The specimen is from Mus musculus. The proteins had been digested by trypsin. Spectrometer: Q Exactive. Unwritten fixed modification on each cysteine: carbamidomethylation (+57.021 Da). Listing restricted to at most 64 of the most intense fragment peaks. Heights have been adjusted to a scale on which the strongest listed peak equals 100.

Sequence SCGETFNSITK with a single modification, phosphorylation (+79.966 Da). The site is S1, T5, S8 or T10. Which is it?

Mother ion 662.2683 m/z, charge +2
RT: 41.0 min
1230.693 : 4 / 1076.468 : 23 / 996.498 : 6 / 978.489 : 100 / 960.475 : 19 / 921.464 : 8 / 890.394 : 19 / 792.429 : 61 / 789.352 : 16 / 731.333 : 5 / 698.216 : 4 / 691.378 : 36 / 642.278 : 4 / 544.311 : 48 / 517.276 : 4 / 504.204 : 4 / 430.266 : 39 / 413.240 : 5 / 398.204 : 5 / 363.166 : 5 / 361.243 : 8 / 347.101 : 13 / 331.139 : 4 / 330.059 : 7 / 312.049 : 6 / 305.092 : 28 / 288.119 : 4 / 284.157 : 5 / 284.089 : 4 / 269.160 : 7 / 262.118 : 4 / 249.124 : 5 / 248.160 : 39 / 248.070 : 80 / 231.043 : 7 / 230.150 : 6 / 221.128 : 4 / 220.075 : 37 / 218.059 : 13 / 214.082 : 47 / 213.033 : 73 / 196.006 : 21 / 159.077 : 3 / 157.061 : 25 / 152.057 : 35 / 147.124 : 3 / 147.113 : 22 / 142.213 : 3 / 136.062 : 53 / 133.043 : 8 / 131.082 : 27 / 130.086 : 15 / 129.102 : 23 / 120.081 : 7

The fragment evidence, y(2) at 248.160 and y(3) at 361.243, agrees with S8 but not with T10. Ion evidence (y(5) at 642.278 and y(6) at 789.352) fits S8, not T5. It is S8, and not S1, that fits b(2) at 248.070, b(3) at 305.092 and y(9) at 1076.468. Answer: S8 (SCGETFNS(ph)ITK).

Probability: 0.99
Peak assignments:
ion	m/z
Imm-F	120.081
y(1)-H2O	129.102
y(1)-NH3	130.086
Imm-C(cam)	133.043
y(1)	147.113
int(CG)	218.059
a(2)	220.075
int(TF-CO)	221.128
y(2)-H2O	230.150
b(2)	248.070
y(2)	248.160
int(TF)	249.124
int(FN)	262.118
int(GET)	288.119
b(3)	305.092
int(CGE)	347.101
y(3)	361.243
int(TFN)	363.166
y(4)-H3PO4	430.266
y(5)-H3PO4	544.311
y(5)	642.278
y(6)-H3PO4	691.378
y(6)	789.352
y(7)-H3PO4	792.429
y(7)	890.394
y(8)-H3PO4	921.464
y(9)-H3PO4	978.489
y(9)	1076.468